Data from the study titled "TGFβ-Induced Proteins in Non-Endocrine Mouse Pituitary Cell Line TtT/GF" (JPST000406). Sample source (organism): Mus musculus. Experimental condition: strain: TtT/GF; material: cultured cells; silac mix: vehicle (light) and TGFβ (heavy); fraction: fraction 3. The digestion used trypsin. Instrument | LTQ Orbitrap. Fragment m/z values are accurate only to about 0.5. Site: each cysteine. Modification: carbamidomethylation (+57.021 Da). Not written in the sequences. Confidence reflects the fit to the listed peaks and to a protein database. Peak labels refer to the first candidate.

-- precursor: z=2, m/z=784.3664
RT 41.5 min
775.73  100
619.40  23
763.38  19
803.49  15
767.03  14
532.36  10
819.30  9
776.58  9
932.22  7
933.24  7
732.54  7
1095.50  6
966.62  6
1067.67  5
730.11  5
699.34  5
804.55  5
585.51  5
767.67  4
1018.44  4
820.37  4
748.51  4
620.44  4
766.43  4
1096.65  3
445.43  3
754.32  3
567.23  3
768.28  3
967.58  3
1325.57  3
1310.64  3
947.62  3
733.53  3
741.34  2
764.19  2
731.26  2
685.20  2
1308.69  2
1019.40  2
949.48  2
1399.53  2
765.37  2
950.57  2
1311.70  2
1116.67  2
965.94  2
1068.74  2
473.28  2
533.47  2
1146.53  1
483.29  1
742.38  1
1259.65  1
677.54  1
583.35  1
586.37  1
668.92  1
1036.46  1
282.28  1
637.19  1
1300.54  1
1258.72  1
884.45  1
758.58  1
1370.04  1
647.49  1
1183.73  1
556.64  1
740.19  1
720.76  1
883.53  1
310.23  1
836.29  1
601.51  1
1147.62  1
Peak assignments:
mz,ion
282.28,y_2
445.43,y_3
532.36,y_4
619.40,y_5
732.54,y_6
803.49,y_7
966.62,y_8
1067.67,y_9
1310.64,y_11
949.48,b_8
748.51,b_6-NH3
819.30,b_7-NH3
1018.44,b_9-H2O
1095.50,a_10
775.73,parent-H2O++
533.47,y_4 13C
620.44,y_5 13C
733.53,y_6 13C
804.55,y_7 13C
820.37,b_7-NH3 13C
967.58,y_8 13C
1019.40,b_9-H2O 13C
1068.74,y_9 13C
1311.70,y_11 13C
ID: QEQDTYALSSYTR[+6.0201] (confidence 99%)
Mods: a heavy SILAC label on R13
Theoretical neutral mass: 1566.7257 Da
Precursor error: -4.8 ppm
Share of listed intensity explained: 60%
Protein's organism: Mus musculus
Observed mass: 1566.718 Da